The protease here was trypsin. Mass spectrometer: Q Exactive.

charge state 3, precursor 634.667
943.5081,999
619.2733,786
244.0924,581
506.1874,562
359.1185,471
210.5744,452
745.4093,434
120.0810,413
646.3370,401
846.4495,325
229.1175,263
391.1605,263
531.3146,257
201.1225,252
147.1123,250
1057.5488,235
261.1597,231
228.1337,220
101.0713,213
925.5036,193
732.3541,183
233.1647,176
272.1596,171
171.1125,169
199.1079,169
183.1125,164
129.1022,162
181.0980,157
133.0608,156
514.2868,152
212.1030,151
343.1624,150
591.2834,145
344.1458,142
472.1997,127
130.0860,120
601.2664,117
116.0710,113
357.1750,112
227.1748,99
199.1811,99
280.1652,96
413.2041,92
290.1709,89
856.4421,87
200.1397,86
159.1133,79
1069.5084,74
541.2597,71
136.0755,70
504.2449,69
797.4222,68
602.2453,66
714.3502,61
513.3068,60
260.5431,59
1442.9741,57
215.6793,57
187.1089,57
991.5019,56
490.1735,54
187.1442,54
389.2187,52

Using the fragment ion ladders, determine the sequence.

A neutral mass of 1900.979 Da follows from the precursor at m/z 634.667 with charge 3+.

y-ion ladder, read starting at the C-terminus, from H2O plus a proton (19.018):
y1 147.1123: +128.0945 = K
y2 290.1709: +143.0586 = E(+14.02)
y4 531.3146: +241.1437 = a gap that fits L/I + Q (order open)
y5 646.3370: +115.0224 = D
y6 745.4093: +99.0723 = V
y7 846.4495: +101.0402 = T
y8 943.5081: +97.0586 = P
y9 1057.5488: +114.0407 = N
Step from the final y ion to the whole peptide (MH+): 844.44 = a stretch that the mass alone does not identify

From a start of one proton (1.007), the b ions read from the N-terminal end:
b2 229.1175: +228.1102 = a gap that fits D + L/I, or E + V, or M + P (order open)
b3 344.1458: +115.0283 = D
b4 472.1997: +128.0539 = Q
b5 619.2733: +147.0736 = F
b6 732.3541: +113.0808 = L/I

Given the precursor mass, the b ion at 732.3541 and the y ion at 1057.5488 break bonds that are 113.09 apart: L/I

Combined: (228.1102 Da)DQFLLNPTVD(241.1437 Da)E(+14.02)K. These steps give only the mass of each gap. Leu and Ile weigh the same, so both are written L.

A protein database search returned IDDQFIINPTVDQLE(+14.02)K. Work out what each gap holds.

ID accounts for the 228.1102 gap (calc. 228.111).
QL accounts for the 241.1437 gap (calc. 241.143).
Peptide mass: 1900.978 Da (calculated).

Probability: 0.90
Peak labels:
- 101.07: immonium Q
- 120.08: immonium F
- 129.10: y_1-18
- 130.09: y_1-17
- 147.11: y_1
- 171.11: int. PT-28
- 181.10: int. PT-18
- 199.11: int. PT
- 199.18: int. II-28
- 200.14: int. IN-28
- 201.12: a_2
- 212.10: int. NP
- 227.17: int. II
- 228.13: int. IN
- 229.12: b_2
- 233.16: int. FI-28
- 244.09: int. DQ
- 261.16: int. FI
- 272.16: y_2-18
- 290.17: y_2
- 343.16: int. VDQ
- 344.15: b_3
- 357.18: int. DQL
- 359.12: int. DDQ
- 389.22: int. QFI
- 391.16: int. DQF
- 413.20: int. PTVD
- 472.20: b_4
- 504.24: int. DQFI
- 506.19: int. DDQF
- 513.31: y_4-18
- 514.29: y_4-17
- 531.31: y_4
- 541.26: int. PTVDQ
- 601.27: b_5-18
- 602.25: b_5-17
- 619.27: b_5
- 646.34: y_5
- 714.35: b_6-18
- 732.35: b_6
- 745.41: y_6
- 846.45: y_7
- 925.50: y_8-18
- 943.51: y_8
- 1057.55: y_9